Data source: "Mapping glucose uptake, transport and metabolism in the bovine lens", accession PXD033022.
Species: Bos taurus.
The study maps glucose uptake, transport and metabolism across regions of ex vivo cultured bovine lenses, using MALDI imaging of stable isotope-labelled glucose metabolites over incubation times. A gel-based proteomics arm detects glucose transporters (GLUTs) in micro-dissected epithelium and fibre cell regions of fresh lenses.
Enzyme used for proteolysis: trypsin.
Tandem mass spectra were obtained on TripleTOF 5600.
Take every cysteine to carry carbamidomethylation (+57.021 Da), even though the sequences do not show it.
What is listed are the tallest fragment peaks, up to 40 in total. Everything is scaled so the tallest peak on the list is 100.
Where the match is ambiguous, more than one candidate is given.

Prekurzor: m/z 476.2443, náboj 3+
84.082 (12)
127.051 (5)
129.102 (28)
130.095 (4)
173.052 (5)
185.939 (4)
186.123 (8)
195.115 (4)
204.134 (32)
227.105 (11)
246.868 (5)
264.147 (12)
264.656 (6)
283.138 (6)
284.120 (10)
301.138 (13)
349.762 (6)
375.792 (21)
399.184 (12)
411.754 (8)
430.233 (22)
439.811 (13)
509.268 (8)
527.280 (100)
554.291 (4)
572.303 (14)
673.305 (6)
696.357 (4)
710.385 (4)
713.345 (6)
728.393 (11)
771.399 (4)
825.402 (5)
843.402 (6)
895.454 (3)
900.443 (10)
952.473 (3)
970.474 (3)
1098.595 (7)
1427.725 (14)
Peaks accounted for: K-NH3 immonium at 84.082; y1-H2O+ at 129.102; b2+ at 173.052; y2-H2O+ at 186.123; internal PP at 195.115; y2+ at 204.134; internal EP at 227.105; y5++ at 264.147; y4+ at 430.233; y5-H2O+ at 509.268; y5+ at 527.280; b7-H2O+ at 696.357; y7+ at 713.345; b8+ at 771.399; b9+ at 900.443; y9-H2O+ at 952.473; y9+ at 970.474; y10+ at 1098.595
Likeliest peptide: GDGVKKEGEPPEGK
Est. probability: 0.99
Other contenders: n/a
Molecular formula: C60H99N17O23
Theoretical neutral mass: 1425.7100 Da
Precursor error: +0.8 ppm
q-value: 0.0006
Source protein: Filensin (BFSP1, Q06002)
Residues: 594-607
Organism: Bos taurus
Order not shown by the fragments: G1-D2, G3-V4, K6-E7, P11-E12, G13-K14